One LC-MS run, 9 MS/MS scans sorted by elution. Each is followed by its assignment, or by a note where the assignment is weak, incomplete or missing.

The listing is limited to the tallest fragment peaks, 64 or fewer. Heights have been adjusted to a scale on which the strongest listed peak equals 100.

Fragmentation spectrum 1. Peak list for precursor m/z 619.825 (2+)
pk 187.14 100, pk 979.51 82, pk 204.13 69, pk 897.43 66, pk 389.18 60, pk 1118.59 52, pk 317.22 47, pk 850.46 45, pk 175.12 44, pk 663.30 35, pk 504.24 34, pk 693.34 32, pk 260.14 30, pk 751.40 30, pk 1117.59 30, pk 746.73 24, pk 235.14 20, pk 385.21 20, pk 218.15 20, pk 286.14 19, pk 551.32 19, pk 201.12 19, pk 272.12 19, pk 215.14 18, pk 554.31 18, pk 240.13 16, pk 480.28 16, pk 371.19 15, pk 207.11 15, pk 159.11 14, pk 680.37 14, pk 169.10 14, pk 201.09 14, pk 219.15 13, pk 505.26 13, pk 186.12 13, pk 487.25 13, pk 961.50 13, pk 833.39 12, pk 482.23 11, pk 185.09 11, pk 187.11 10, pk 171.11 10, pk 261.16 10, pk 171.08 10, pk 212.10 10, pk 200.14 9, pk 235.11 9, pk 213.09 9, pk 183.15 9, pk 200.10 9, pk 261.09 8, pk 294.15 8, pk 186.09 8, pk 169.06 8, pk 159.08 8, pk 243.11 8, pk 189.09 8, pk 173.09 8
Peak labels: y9 979.51; y2 204.13; b3 389.18; y3 317.22; y8 850.46; b2 260.14; y7 751.40; y5 551.32; internal AEA 272.12; y10^2 554.31; y4 480.28; b7-H2O^2 371.19; y2-H2O 186.12; y9-H2O 961.50; y2-NH3 187.11; b2-NH3 243.11
First choice: MKEVAEAYLGK
P(correct): 75%

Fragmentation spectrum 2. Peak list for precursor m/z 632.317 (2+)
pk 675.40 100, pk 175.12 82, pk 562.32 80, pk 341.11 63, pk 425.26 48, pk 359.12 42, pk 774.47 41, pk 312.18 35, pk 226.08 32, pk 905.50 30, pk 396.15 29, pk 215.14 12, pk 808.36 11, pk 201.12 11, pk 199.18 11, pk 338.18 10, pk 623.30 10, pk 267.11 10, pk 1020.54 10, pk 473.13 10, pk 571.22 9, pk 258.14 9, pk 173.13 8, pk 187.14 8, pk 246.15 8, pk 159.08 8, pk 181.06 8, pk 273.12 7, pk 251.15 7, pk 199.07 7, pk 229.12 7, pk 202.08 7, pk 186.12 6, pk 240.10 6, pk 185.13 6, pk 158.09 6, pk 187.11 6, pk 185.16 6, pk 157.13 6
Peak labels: y5 675.40; y1 175.12; y4 562.32; b3-H2O 341.11; y3 425.26; b3 359.12; y6 774.47; y2 312.18; b2-H2O 226.08; y7 905.50; parent-H2O^2 623.30; y8 1020.54; b4-NH3 473.13; b5-H2O 571.22; internal LH 251.15; y1-NH3 158.09
First choice: ENDMVLHLHR
P(correct): 75%

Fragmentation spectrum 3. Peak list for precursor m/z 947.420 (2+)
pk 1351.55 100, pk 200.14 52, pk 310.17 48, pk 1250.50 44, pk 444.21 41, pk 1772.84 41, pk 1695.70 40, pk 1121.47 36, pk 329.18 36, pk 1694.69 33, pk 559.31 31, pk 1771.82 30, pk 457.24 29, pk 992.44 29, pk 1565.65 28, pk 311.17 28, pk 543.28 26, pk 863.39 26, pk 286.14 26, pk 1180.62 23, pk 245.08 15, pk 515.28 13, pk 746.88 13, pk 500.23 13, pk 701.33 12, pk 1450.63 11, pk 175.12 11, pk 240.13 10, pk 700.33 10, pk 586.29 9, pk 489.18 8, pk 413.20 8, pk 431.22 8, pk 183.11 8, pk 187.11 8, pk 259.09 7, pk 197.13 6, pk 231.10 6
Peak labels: y10 1351.55; b2 200.14; y2 310.17; b4 444.21; y13+i 1695.70; y8 1121.47; b3 329.18; y13 1694.69; y3 457.24; y7 992.44; y12 1565.65; b3-H2O 311.17; b5 543.28; y6 863.39; internal ED 245.08; a5 515.28; y11 1450.63; y5 700.33; y4 586.29; internal SE(+14.02)EE 489.18; b2-NH3 183.11; internal VS 187.11; internal EE 259.09; internal SE(+14.02) 231.10
First choice: AKEDVSE(+14.02)EEYNEFYK
P(correct): 85%

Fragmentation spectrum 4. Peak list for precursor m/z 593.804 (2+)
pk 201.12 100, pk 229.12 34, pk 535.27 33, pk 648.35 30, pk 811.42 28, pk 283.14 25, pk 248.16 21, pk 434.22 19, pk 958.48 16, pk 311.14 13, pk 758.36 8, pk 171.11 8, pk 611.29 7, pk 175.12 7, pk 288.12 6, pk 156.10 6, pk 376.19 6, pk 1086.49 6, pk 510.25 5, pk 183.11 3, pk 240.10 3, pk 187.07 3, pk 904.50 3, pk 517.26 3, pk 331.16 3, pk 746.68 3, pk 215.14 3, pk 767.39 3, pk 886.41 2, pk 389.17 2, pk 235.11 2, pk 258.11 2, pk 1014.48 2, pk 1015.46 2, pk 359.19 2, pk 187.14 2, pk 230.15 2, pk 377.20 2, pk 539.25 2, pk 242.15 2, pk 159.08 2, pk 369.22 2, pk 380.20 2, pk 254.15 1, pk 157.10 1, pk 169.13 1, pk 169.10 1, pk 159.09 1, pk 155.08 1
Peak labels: a2 201.12; b2 229.12; y5 535.27; y6 648.35; y7 811.42; internal FY-CO 283.14; y2 248.16; y4 434.22; y8 958.48; internal FY 311.14; internal TGE 288.12; b3 376.19; internal GE 187.07; y5-H2O 517.26; internal IT 215.14; y3-H2O 359.19; internal IT-CO 187.14; y2-H2O 230.15; y3 377.20; b4 539.25; internal TG 159.08
First choice: DIFYITGESK(+14.02)
P(correct): 65%

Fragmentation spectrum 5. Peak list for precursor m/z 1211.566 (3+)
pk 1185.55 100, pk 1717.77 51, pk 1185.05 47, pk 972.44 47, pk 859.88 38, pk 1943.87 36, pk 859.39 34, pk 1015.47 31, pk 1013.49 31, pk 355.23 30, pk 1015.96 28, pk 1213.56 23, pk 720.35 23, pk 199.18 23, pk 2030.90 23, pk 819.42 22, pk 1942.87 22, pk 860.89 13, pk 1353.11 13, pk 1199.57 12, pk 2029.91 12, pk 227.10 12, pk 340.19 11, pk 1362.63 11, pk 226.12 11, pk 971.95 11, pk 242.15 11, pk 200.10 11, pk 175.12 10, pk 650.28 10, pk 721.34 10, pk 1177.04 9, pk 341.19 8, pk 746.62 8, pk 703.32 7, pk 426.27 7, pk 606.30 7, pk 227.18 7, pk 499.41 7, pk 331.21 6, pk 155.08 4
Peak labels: y20^2+i 1185.55; y14 1717.77; y20^2 1185.05; y16+i 1943.87; y14^2 859.39; y17^2 1015.47; y9 1013.49; b3 355.23; y6 720.35; a2 199.18; y17+i 2030.90; y7 819.42; y16 1942.87; y10 1199.57; y17 2029.91; internal PE 227.10; internal PEI 340.19; y11 1362.63; internal PQ 226.12; y16^2 971.95; internal LQ 242.15; internal QA 200.10; y1 175.12; y6-NH3 703.32; b4 426.27; y5 606.30; b2 227.18; y3 331.21
First choice: ILQASTSEVYGDPEISPQPEEYWGHVNC(+71.04)TGVR
P(correct): 40%

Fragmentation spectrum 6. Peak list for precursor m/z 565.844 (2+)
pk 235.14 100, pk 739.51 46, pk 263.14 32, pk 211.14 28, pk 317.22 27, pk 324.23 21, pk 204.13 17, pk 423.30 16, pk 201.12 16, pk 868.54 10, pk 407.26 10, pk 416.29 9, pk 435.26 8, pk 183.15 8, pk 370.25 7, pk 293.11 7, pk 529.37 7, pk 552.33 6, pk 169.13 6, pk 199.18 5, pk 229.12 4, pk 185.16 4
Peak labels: a2 235.14; y7 739.51; b2 263.14; internal PL 211.14; y3 317.22; internal PLL 324.23; y2 204.13; internal PLLV 423.30; y8 868.54; y4 416.29; internal PL-CO 183.15; y7^2 370.25; internal YE 293.11; y5 529.37
First choice: VYEPLLVLGK
P(correct): 75%

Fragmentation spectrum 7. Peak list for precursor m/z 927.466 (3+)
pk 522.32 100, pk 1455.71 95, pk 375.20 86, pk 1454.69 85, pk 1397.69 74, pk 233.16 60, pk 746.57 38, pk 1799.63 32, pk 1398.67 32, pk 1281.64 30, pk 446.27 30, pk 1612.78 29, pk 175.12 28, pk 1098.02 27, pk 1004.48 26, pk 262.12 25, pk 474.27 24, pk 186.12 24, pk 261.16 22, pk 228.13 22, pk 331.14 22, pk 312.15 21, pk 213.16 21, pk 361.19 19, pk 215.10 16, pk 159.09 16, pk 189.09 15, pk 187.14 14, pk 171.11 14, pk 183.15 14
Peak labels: nothing assigned
First choice: no reliable match

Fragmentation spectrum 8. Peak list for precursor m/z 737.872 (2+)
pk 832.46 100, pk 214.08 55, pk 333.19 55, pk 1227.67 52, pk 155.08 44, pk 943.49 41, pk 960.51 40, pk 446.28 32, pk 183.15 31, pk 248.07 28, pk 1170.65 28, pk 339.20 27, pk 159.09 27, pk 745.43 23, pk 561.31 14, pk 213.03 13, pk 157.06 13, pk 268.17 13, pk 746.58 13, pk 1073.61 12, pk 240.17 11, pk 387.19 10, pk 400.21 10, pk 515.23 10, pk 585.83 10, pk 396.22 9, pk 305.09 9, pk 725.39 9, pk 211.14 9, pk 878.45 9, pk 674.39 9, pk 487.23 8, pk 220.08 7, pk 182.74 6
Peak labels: y7 832.46; y2 333.19; y11 1227.67; internal GP 155.08; y8-NH3 943.49; y8 960.51; y3 446.28; internal PL-CO 183.15; b2 248.07; y10 1170.65; internal PLQ 339.20; imm. W 159.09; y6 745.43; y4 561.31; internal GPL 268.17; y9 1073.61; internal SALD 387.19; b5 515.23; y10^2 585.83; internal GPLQ 396.22; b3 305.09; internal PL 211.14; y5 674.39; a5 487.23; a2 220.08
First choice: SC(+57.02)GPLQSALDLWK
P(correct): 75%

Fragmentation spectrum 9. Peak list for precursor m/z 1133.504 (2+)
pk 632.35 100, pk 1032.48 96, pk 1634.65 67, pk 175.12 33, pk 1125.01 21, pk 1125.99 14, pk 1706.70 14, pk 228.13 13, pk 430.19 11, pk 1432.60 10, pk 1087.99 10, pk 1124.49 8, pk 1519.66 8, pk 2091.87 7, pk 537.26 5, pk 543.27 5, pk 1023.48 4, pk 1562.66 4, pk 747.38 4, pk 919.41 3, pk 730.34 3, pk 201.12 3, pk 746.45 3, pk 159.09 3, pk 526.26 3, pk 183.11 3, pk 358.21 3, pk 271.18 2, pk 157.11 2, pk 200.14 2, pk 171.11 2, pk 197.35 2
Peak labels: y5 632.35; y17^2 1032.48; b14 1634.65; y1 175.12; y14-NH3 1706.70; internal IN 228.13; b4 430.19; parent-H2O^2 1124.49; b18 2091.87; b5 543.27; internal SL 201.12; imm. W 159.09; internal SL-H2O 183.11; y3-NH3 358.21; y2-NH3 271.18; y1-H2O 157.11; internal IN-CO 200.14
First choice: SDINLPC(+57.02)GM(+15.99)FFAQDWASLR and a sodium ion in place of a proton (+21.982 Da), position not fixed by the fragments
P(correct): 40%

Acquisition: Shipboard incubation experiments with natural coastal Antarctic phytoplankton communities tested whether zinc, iron and vitamin B12 limit growth. Seawater was amended with iron, zinc, B12, combinations, or the iron chelator desferrioxamine B, and the biomass was analysed by metaproteomics to detect zinc and iron stress proteins. Experimental condition: organism: marine phytoplankton community (marine metagenome); material: seawater particulate biomass on GFF filter; setting: coastal Antarctic surface ocean, shipboard incubation. Cleaved with trypsin. Measurements were performed with Orbitrap Fusion as the instrument.